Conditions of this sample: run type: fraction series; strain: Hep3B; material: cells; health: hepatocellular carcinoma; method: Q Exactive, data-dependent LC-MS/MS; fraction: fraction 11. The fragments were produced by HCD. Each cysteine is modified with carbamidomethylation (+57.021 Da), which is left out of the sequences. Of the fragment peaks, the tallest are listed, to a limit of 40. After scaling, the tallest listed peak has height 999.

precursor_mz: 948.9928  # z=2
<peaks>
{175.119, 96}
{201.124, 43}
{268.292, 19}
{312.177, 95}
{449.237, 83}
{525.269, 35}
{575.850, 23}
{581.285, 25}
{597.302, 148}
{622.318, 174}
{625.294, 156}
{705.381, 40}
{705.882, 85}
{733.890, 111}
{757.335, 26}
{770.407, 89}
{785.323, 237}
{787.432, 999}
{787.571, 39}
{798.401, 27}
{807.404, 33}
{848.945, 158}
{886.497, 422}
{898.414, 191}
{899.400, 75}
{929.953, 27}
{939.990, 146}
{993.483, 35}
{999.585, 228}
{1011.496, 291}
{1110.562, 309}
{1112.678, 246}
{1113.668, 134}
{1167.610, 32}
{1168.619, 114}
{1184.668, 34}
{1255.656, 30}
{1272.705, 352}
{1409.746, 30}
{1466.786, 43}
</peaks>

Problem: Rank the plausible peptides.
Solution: SLTEGHCLIVPLQHHR
Estimated confidence: near certain

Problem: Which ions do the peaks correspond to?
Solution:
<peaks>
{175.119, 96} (y1)
{201.124, 43} (b2)
{268.292, 19} (unknown)
{312.177, 95} (y2)
{449.237, 83} (y3)
{525.269, 35} (unknown)
{575.850, 23} (unknown)
{581.285, 25} (unknown)
{597.302, 148} (a6)
{622.318, 174} (unknown)
{625.294, 156} (b6)
{705.381, 40} (y11++)
{705.882, 85} (unknown)
{733.890, 111} (y12++)
{757.335, 26} (a7)
{770.407, 89} (y6-NH3)
{785.323, 237} (b7)
{787.432, 999} (y6)
{787.571, 39} (unknown)
{798.401, 27} (y13++)
{807.404, 33} (unknown)
{848.945, 158} (y14++)
{886.497, 422} (y7)
{898.414, 191} (b8)
{899.400, 75} (unknown)
{929.953, 27} (unknown)
{939.990, 146} (prec-H2O++)
{993.483, 35} (b9-H2O)
{999.585, 228} (y8)
{1011.496, 291} (b9)
{1110.562, 309} (b10)
{1112.678, 246} (y9)
{1113.668, 134} (unknown)
{1167.610, 32} (unknown)
{1168.619, 114} (unknown)
{1184.668, 34} (unknown)
{1255.656, 30} (y10-NH3)
{1272.705, 352} (y10)
{1409.746, 30} (y11)
{1466.786, 43} (y12)
</peaks>

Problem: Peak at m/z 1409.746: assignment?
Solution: Assignment for m/z 1409.746: y11, i.e. the last 11 residues (HCLIVPLQHHR), charge 1+.

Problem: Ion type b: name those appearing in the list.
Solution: b2, b6, b7, b8, b9 and b10.

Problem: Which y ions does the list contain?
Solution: y1, y2, y3, y6, y7, y8, y9, y10, y11, y12, y13 and y14.